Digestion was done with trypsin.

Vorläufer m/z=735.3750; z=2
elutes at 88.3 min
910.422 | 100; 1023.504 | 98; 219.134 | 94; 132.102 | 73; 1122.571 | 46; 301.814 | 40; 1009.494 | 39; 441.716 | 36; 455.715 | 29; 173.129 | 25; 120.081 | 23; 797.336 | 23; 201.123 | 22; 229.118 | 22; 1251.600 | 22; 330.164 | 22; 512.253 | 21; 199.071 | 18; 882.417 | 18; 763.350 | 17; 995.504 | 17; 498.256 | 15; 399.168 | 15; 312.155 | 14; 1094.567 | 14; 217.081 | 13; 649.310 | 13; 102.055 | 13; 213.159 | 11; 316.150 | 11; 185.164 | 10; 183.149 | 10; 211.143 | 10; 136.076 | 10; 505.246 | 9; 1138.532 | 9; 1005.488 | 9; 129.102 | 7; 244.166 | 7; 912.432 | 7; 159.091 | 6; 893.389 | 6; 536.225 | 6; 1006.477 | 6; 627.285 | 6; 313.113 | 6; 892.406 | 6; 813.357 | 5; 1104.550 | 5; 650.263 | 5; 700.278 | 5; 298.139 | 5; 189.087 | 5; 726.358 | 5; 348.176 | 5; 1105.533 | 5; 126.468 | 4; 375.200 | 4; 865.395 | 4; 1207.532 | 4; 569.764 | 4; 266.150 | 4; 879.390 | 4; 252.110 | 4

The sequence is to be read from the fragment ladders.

Charge 2+ and m/z 735.3750 put the neutral mass of the precursor at 1468.735 Da.

The y-ion series, read from the C-terminus, with a start of 19.018 (water plus a proton):
y1 132.102: +113.084 = L/I
y2 219.134: +87.032 = S
y3 348.176: +129.042 = E
From the last y ion to the intact peptide (MH+): 1121.57 = unidentified residues

Beginning at a proton (1.007), read the b ions from the N-terminus:
b2 211.143: +210.136 = possibly L/I + P (order not shown)
b4 512.253: +301.110 = possibly D + W (order not shown)
b5 649.310: +137.057 = H
b6 763.350: +114.040 = N
b7 910.422: +147.072 = F
b8 1023.504: +113.082 = L/I
b9 1122.571: +99.067 = V
Beyond the last b ion, up to the whole peptide (MH+, less water): 329.16 = unidentified residues

These singly charged ions give only part of the sequence: [210.136][301.110]HNFLVESL. Leu and Ile weigh the same, so both are written L.

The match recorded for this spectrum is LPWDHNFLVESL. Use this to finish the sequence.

LP accounts for the 210.136 gap (calc. 210.137).
WD accounts for the 301.110 gap (calc. 301.106).
Calculated mass 1468.735 Da; observed 1468.735 Da.

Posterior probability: 0.99
Annotated peaks: y1 = 132.102, y2 = 219.134, y3 = 348.176, b2 = 211.143, b4 = 512.253, b5 = 649.310, b6 = 763.350, b7 = 910.422, b7^2 = 455.715, b8 = 1023.504, b9 = 1122.571, y2-H2O = 201.123, y3-H2O = 330.164, b7-H2O = 892.406, b7-NH3 = 893.389, b8-H2O = 1005.488, b8-NH3 = 1006.477, a2 = 183.149, a8 = 995.504, int. LV-CO = 185.164, int. ES-CO = 189.087, int. ES-H2O = 199.071, int. LV = 213.159, int. ES = 217.081, int. VE = 229.118, int. HN = 252.110, int. VES-H2O = 298.139, int. VES = 316.150, int. NFL = 375.200, int. PWD = 399.168, int. PWDH = 536.225, int. PWDHN = 650.263, int. PWDHNF = 797.336, Imm-E = 102.055, Imm-F = 120.081, Imm-W = 159.091